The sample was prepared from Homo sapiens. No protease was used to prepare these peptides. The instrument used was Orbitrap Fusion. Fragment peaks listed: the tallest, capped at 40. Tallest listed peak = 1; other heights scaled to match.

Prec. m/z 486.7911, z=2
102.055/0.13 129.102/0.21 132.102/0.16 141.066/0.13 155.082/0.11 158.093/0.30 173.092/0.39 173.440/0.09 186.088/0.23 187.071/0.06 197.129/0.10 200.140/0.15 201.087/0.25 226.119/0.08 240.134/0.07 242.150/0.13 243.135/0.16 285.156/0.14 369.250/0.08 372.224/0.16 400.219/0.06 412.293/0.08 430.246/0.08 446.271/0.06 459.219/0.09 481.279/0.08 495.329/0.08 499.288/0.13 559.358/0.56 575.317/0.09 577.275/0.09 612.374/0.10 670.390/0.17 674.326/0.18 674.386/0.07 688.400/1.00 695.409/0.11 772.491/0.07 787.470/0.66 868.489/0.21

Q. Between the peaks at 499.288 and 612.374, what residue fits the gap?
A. The match is leucine or isoleucine (L/I): gap 113.086, residue mass 113.084.

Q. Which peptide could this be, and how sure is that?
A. AEAKVLTQL (prob. 99%)

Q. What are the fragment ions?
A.
y(1) +L	132.102
y(7)	772.491
b(2) +AE	201.087
b(4) +AK	400.219
b(5) +V	499.288
b(6) +L	612.374
y(2)-H2O	242.150
y(2)-NH3	243.135
b(5)-H2O	481.279
b(7)-H2O	695.409
a(2)	173.092
a(4)	372.224
int. AKVL	412.293
imm E	102.055
Probable second peptide in the scan: NAVEGLRTL [z=2] - b(2) 186.088, b(3) 285.156, y(5) 559.358, y(6) 688.400, y(7) 787.470